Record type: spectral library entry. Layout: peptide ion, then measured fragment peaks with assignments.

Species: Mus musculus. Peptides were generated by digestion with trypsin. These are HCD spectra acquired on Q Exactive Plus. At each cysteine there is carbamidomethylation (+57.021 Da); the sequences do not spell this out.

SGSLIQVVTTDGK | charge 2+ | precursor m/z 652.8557
[
101.071 244 = imm Q
102.055 87
110.071 174
120.081 789
129.102 312 = y1-H2O
130.086 151 = y1-NH3
136.075 237
145.060 206 = b2
147.112 244 = y1
153.102 65
155.117 80
157.096 61
159.091 61
173.128 176 = int SL-CO
175.119 127
181.097 83
183.112 74 = int SL-H2O
185.092 83
186.123 61 = y2-H2O
187.144 965
199.180 143 = int LI-CO
200.139 68 = int QV-CO
201.123 232 = int SL
204.098 62 = a3
204.134 417 = y2
214.082 484 = b3-H2O
215.138 484
226.117 109
227.175 74 = int LI
228.134 139 = int QV
232.092 885 = b3
233.164 261
240.133 122 = int GSL-H2O
241.081 69
242.149 224 = int IQ
243.108 88
245.095 172
258.144 73 = int GSL
261.159 95
267.148 93
272.170 75
282.144 90
296.194 61
299.170 377
300.151 142
309.155 66
311.170 70
317.181 375 = a4
319.161 265 = y3
327.166 902 = b4-H2O
327.201 81 = int QVV
339.202 78
341.217 133 = int IQV
345.176 649 = b4
361.242 64
362.206 113
381.697 108
392.163 73
395.229 68
402.198 63 = y4-H2O
413.241 100
420.208 397 = y4
424.256 63
430.267 224 = a5
440.246 160 = b5-H2O
458.261 189 = b5
503.246 118 = y5-H2O
521.255 874 = y5
586.356 318
602.325 69
620.323 851 = y6
626.315 67
644.306 60
645.331 62
665.338 64
697.397 65
700.375 107
719.391 757 = y7
762.388 185
799.439 160
811.433 88
812.423 86
813.415 61
828.454 184
829.449 428
830.427 722 = y8-NH3
847.449 1000 = y8
849.425 93
912.528 88
925.504 72
941.539 73
942.538 161
943.527 60
946.471 384
960.533 697 = y9
1059.592 177
1063.489 99
1073.624 91 = y10
1088.613 89
1089.608 270
]
Chance of being right: 99%